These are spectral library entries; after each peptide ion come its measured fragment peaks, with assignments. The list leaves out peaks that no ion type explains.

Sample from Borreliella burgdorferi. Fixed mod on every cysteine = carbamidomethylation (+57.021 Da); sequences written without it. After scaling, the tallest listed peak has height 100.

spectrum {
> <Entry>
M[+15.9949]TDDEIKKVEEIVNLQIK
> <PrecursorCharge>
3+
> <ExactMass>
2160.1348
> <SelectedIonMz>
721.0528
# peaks
* 1184.692/32 = y10
* 1085.623/52 = y9
* 957.037/32 = y16^2
* 956.580/36 = y8
* 827.537/37 = y7
* 714.453/60 = y6
* 615.384/47 = y5
* 260.197/24 = y2
* 249.091/22 = b2
* 147.113/42 = y1
* 130.086/24 = y1-NH3
* 129.102/100 = y1-H2O
}
How sure: near certain, 99%

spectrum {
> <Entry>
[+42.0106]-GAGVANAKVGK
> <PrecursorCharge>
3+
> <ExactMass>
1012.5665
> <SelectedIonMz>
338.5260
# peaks
* 431.299/41 = y4
* 398.205/26 = b5
* 397.215/18 = b9-NH3^2
* 327.168/14 = b4
* 309.157/11 = b4-H2O
* 303.204/64 = y3
* 204.135/80 = y2
* 186.124/22 = y2-H2O
* 147.113/34 = y1
* 130.087/32 = y1-NH3
* 129.103/100 = y1-H2O
* 84.081/84 = K-NH3 immonium
}
How sure: very likely, 90%